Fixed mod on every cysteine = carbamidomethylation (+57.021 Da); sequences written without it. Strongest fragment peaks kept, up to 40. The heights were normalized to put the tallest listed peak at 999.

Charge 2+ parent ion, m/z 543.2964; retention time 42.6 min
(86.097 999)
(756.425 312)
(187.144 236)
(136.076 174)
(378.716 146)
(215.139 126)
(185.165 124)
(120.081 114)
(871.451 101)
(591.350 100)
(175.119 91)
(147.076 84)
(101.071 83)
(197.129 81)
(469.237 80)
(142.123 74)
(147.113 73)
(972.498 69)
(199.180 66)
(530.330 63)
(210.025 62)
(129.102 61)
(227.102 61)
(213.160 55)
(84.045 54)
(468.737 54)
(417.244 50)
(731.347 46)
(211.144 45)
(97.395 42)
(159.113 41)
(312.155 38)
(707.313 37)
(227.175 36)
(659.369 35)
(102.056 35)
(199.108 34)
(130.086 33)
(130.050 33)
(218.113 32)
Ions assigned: 175.119 (y1); 417.244 (y3); 530.330 (y4); 659.369 (y5); 756.425 (y6); 378.716 (y6^2); 871.451 (y7); 972.498 (y8); 215.139 (b2); 197.129 (b2-H2O); 312.155 (b3-H2O); 187.144 (a2); 199.108 (int PE-CO); 199.180 (int II-CO); 227.102 (int PE); 227.175 (int II); 84.045 (imm E-H2O); 86.097 (imm L/I); 102.056 (imm E)
Proposed sequence: ITDPEIIER 0.85; or ITDPEILER 0.10
Mass alone cannot separate the I and L versions.
Formula: C47H80N12O17
Monoisotopic mass: 1084.5764 Da
Share of listed intensity explained: 65%
Observed mass: 1084.578 Da

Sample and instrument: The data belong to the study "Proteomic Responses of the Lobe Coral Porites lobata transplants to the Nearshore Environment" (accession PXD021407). Sample: Porites lobata. Recorded for this sample: material: coral fragment; extract: host S9 post-mitochondrial protein fraction, tryptic digest. The protease used was trypsin. Precursors were fragmented using HCD; instrument: Q Exactive.